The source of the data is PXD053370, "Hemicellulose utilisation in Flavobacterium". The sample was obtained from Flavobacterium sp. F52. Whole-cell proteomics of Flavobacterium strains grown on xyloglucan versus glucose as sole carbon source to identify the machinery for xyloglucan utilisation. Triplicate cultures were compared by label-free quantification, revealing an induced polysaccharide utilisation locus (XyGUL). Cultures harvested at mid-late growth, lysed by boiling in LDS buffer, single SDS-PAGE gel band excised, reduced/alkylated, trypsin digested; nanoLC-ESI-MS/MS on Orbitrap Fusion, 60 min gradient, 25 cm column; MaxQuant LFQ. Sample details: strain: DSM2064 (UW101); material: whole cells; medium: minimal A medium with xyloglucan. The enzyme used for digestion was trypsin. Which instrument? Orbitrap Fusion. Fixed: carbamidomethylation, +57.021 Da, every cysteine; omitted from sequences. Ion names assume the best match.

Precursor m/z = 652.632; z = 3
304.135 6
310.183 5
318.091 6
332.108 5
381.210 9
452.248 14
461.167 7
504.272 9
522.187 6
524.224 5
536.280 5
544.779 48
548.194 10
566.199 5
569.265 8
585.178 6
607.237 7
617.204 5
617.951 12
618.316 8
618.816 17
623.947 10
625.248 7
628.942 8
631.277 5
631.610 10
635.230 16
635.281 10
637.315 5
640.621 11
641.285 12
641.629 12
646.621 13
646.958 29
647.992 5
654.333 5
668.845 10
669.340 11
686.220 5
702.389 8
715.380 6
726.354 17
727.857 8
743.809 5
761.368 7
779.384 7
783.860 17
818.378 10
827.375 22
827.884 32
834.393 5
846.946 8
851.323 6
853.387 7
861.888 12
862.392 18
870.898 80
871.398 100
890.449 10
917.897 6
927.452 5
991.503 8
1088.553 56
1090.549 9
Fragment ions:
y16^2+i 871.398
y16^2 870.898
y10 1088.553
y10^2 544.779
y15^2+i 827.884
precursor-NH3^3 646.958
y15^2 827.375
y16-NH3^2 862.392
y13^2 726.354
y14^2 783.860
y4 452.248
precursor-H2O^3 646.621
y16-H2O^2 861.888
y15-H2O^2 818.378
y8 890.449
y12^2 668.845
y3 381.210
y11^2 618.316
y6 702.389
y9 991.503
int. SN[+0.9840]D 318.091
int. N[+0.9840]DT 332.108
b14-H2O^2 743.809
int. PTGMH 524.224
Peptide: SQSSN[+0.9840]DTFPTGMHIAAYK, high
PTMs: deamidation on N5
Theoretical neutral mass: 1954.8731 Da
Bond coverage: 12 of 17
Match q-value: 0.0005
Protein match: Fumarate hydratase class II (fumC, A0ABY0LU02)
Position in protein: 138-155
Order not shown by the fragments: S1-Q2, G11-M12, H13-I14, A16-K18